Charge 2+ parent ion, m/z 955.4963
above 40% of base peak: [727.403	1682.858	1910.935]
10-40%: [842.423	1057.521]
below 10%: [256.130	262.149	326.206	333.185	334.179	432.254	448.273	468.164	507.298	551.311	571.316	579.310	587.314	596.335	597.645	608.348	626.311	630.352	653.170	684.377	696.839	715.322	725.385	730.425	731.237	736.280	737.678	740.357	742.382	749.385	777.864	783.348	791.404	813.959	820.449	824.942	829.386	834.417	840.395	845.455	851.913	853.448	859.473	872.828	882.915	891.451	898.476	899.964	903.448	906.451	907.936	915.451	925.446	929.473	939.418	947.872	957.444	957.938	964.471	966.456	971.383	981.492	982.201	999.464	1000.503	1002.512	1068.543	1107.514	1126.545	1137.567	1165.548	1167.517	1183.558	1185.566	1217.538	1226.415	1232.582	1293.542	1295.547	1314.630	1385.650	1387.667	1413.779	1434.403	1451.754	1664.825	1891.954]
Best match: none found
Neutral mass: 1908.978 Da

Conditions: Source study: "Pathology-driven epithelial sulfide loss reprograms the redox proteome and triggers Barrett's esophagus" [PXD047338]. Sample source (organism): Homo sapiens. Digestion enzyme: trypsin. MS instrument: timsTOF Pro 2.